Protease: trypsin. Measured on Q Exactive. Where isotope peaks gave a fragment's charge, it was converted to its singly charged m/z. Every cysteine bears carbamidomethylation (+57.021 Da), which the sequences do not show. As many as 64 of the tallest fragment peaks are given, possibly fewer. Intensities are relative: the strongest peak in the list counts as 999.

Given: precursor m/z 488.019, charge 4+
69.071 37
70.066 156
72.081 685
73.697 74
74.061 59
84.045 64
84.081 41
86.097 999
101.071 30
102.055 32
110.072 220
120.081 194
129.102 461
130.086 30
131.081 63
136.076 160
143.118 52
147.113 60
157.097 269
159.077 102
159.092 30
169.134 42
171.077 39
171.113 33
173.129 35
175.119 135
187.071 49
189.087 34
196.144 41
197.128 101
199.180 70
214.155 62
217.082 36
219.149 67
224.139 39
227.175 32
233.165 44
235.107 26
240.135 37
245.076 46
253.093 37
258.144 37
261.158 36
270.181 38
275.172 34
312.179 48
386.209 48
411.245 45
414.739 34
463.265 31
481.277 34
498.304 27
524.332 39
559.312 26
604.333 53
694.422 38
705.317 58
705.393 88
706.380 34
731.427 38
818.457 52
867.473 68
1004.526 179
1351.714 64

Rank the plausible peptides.
QLVSAVAYLHDLDIVHR (99%)

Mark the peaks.
72.081: immonium V | 84.045: immonium Q-NH3 | 86.097: immonium L/I | 101.071: a1 | 110.072: immonium H | 131.081: internal SA-CO | 136.076: immonium Y | 143.118: internal AV-CO | 159.077: internal SA | 171.113: internal AV | 175.119: y1 | 214.155: a2 | 224.139: b2-H2O | 235.107: internal AY | 240.135: internal VSA-H2O | 253.093: internal HD | 258.144: internal VSA | 312.179: y2 | 411.245: y3 | 481.277: b5-H2O | 524.332: y4 | 559.312: y9++ | 867.473: y7 | 1004.526: y8 | 1351.714: y11

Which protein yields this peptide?
non-specific serine/threonine protein kinase (NEMVEDRAFT_v1g106290, A7S6E0), residues 132 to 148.